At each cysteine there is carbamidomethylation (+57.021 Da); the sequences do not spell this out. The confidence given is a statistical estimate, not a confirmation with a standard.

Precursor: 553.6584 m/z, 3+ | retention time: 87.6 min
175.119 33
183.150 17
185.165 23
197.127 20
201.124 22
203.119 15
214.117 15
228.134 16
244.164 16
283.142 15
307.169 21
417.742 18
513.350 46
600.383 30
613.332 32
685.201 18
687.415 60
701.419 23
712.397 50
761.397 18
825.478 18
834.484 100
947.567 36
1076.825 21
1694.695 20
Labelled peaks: y1 = 175.119; internal NI = 228.134; b5²⁺ = 307.169; y7²⁺ = 417.742; y4 = 513.350; y5 = 600.383; b5 = 613.332; y6 = 687.415; y12²⁺ = 701.419; b6 = 712.397; b7 = 825.478; y7 = 834.484; y8 = 947.567
Proposed peptides: {"KENIQVLFSSPLKR": "very strong, 99%"}
Chemical formula: C75H127N21O21
Calculated mass: 1657.9515 Da
Mass error: +1.1 ppm
Share of listed intensity explained: 69%
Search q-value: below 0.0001
Observed mass: 1657.953 Da

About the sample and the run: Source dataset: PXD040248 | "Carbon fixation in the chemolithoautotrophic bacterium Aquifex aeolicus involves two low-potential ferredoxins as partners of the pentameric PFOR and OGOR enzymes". Biological source: Aquifex aeolicus. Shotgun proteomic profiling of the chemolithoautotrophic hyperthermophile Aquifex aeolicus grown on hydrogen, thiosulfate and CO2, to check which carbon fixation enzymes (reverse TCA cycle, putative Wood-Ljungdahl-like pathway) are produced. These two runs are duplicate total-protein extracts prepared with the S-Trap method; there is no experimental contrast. The sample: strain: VF5; material: cells; medium: SME mineral medium with H2/CO2 and thiosulfate; time: late exponential phase; extract: soluble fraction. Protease: trypsin. The fragmentation method was HCD, and the measurements were made on Q Exactive.